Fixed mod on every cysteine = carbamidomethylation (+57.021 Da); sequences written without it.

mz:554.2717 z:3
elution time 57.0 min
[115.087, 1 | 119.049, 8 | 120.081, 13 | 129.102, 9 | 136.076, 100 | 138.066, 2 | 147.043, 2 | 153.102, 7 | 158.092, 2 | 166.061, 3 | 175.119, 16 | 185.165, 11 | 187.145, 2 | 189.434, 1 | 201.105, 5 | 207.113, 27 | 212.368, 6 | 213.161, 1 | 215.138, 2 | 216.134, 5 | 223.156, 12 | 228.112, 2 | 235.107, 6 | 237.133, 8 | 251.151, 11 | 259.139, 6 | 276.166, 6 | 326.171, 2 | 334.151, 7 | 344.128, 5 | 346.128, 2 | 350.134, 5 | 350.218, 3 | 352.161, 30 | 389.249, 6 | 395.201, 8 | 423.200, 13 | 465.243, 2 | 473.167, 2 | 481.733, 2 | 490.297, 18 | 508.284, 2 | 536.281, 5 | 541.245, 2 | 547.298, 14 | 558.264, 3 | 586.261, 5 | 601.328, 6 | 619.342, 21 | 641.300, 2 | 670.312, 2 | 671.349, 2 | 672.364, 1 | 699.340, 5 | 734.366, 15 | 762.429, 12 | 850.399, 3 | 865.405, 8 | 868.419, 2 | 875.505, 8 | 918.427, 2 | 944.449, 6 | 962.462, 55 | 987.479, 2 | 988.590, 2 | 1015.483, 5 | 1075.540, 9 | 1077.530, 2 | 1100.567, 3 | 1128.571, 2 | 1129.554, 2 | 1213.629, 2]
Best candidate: YADVHLPMDETLTR
Confidence: very strong
Not ruled out: none
Modified residues: none; Molecular formula: C72H113N19O24S; Explained intensity: 71%
Assigned peaks: 175.12: y1, 276.17: y2, 389.25: y3, 490.30: y4, 619.34: y5, 734.37: y6, 865.41: y7, 962.46: y8, 481.73: y8²⁺, 1075.54: y9, 235.11: b2, 350.13: b3, 586.26: b5, 699.34: b6, 158.09: y1-NH3, 259.14: y2-NH3, 601.33: y5-H2O, 944.45: y8-H2O, 207.11: a2, 558.26: a5, 671.35: a6, 187.15: internal TL-CO, 215.14: internal TL, 223.16: internal HL-CO, 237.13: internal VH, 251.15: internal HL, 344.13: internal PMD, 350.22: internal VHL, 352.16: internal DVH, 423.20: internal ADVH, 465.24: internal DVHL, 473.17: internal PMDE, 136.08: immonium Y

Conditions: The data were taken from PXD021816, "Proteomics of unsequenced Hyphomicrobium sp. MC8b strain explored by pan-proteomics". Source organism: Hyphomicrobium sp. MC8b. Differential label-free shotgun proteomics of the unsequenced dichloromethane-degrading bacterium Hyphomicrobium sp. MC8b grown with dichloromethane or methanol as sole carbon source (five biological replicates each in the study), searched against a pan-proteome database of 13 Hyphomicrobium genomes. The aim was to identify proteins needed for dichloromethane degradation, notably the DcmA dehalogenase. Sample conditions: strain: MC8b; material: cells; medium: mineral minimal medium; time: exponential phase; genome: PRJEB40967. Proteins were subjected to digestion with trypsin. Measured on Q Exactive HF.